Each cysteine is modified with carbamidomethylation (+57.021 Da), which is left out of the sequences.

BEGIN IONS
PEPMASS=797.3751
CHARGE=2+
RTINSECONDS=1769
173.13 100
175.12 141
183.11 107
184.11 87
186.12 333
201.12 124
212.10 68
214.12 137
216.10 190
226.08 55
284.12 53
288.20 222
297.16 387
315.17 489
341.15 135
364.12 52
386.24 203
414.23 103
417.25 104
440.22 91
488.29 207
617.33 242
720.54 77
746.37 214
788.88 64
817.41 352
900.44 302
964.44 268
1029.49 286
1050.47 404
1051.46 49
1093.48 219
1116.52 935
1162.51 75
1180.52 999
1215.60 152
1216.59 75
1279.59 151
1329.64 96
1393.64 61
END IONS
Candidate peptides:
1. VTNVSEM(+15.99)AEEAELR (confidence 99%)
Monoisotopic mass: 1592.7352 Da | Mass error: +0.3 ppm | Share of listed intensity explained: 84% | Cleavages seen: 12 of 13 | From protein: Eukaryotic translation initiation factor 3 subunit G (TIF35, A0A2H3HAH5) | Residues: 217-230 | Taxon: Gibberella zeae | Observed mass: 1592.736 Da | Order taken from the database: V1-T2
Fragment ions:
m/z 1180.52: y10
m/z 1116.52: y10-CH4SO
m/z 315.17: b3
m/z 297.16: b3-H2O
m/z 817.41: y7
m/z 186.12: int. NV-CO
m/z 900.44: y8-CH4SO
m/z 1029.49: y9-CH4SO
m/z 964.44: y8
m/z 617.33: y5
m/z 288.20: y2
m/z 1093.48: y9
m/z 746.37: y6
m/z 488.29: y4
m/z 386.24: a4
m/z 216.10: int. TN
m/z 1279.59: y11
m/z 175.12: y1
m/z 214.12: int. NV
m/z 201.12: b2
m/z 183.11: b2-H2O
m/z 417.25: y3
m/z 414.23: b4
m/z 173.13: a2
m/z 1329.64: y12-CH4SO
m/z 1162.51: y10-H2O
m/z 1393.64: y12
m/z 364.12: int. SEM(+15.99)

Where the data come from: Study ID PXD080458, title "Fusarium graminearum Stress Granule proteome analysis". The specimen is from Fusarium graminearum. The digest was prepared with trypsin. MS instrument: Q Exactive.